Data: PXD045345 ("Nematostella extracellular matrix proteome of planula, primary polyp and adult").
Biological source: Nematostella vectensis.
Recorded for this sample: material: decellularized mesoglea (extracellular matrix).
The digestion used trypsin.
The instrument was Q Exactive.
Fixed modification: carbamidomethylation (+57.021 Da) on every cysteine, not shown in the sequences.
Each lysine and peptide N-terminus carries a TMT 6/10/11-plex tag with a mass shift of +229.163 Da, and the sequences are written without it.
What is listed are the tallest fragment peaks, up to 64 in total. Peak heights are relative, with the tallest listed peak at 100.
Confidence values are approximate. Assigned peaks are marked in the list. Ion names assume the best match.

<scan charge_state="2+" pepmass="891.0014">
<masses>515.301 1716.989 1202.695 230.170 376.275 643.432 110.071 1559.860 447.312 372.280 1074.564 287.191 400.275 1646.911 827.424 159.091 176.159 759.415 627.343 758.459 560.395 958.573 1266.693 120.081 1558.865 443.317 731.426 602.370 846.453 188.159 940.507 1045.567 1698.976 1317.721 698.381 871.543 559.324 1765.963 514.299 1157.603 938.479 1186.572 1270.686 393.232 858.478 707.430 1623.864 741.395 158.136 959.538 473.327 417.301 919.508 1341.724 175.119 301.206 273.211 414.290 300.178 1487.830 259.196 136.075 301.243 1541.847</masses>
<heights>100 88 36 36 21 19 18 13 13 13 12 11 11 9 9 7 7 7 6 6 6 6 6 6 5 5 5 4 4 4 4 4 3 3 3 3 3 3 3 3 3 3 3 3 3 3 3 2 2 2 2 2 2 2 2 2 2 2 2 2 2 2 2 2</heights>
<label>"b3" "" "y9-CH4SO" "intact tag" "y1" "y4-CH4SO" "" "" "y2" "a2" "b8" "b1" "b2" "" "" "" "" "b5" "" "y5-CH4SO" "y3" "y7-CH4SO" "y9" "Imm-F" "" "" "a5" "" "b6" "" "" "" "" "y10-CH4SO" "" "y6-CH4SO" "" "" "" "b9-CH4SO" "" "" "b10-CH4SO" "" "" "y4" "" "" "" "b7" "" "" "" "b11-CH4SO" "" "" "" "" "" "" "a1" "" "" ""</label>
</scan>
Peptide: GIDPFSLDM[+15.9949]LAK, probability 99%
Molecular formula: C75[13C]8H135N15[15N]2O23S
Explained intensity: 58%
Bonds covered: 10 of 11
Source protein: Uncharacterized protein (NEMVEDRAFT_v1g160314, A7RLY5)
Species: Nematostella vectensis
Order not fixed by the main ion series: P4-F5